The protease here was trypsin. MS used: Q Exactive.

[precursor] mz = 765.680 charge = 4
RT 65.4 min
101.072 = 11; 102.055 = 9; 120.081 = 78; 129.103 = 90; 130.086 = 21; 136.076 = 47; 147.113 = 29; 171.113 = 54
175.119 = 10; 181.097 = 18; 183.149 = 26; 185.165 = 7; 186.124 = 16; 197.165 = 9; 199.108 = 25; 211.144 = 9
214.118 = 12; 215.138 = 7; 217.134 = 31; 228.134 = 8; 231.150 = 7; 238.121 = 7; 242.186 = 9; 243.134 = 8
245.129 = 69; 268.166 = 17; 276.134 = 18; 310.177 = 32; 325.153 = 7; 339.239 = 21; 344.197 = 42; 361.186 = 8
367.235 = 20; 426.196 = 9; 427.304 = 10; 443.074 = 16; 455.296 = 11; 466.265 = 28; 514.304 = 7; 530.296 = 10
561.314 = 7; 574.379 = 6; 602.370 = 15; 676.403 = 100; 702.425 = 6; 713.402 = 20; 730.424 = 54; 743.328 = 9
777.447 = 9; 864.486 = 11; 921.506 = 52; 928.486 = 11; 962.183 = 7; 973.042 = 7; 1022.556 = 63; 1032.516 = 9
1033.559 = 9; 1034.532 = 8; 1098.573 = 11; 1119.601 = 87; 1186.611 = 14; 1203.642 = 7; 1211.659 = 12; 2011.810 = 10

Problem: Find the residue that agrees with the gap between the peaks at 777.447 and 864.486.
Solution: Difference 87.039, in line with serine (S) (residue mass 87.032).

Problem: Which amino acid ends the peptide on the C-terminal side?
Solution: Residue: lysine (K).

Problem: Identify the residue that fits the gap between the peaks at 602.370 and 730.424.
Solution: The residue matching the gap of 128.054 is glutamine (Q), residue mass 128.059.

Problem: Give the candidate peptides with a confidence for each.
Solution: KINVFQPTEEKPFVLGLPTGSTPLGVYK (confidence 99%)

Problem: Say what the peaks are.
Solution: 676.403 = y6, 129.103 = y1-H2O, 1119.601 = y11, 120.081 = imm F, 245.129 = int. PF, 1022.556 = y10, 171.113 = int. LG, 730.424 = b6, 921.506 = y9, 136.076 = imm Y, 344.197 = int. PFV, 310.177 = y2, 217.134 = int. PF-CO, 147.113 = y1, 466.265 = y4, 183.149 = int. LP-CO, 199.108 = int. PT, 130.086 = y1-NH3, 367.235 = int. PLGV, 713.402 = b6-NH3, 276.134 = int. FQ, 181.097 = int. PT-H2O, 268.166 = int. GLP, 186.124 = int. NV-CO, 602.370 = b5, 1186.611 = b10, 214.118 = int. NV, 455.296 = b4, 101.072 = imm Q, 864.486 = y8, 427.304 = a4, 530.296 = int. PLGVY, 777.447 = y7, 211.144 = int. LP, 102.055 = imm E, 242.186 = b2, 361.186 = int. NVF, 228.134 = int. IN, 514.304 = int. PFVLG, 702.425 = a6

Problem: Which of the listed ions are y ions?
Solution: y1, y2, y4, y6, y7, y8, y9, y10 and y11.

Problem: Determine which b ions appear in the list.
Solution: b2, b4, b5, b6 and b10.

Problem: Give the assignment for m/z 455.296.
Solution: Identity of m/z 455.296: b4 - the first 4 residues (KINV), charge 1+.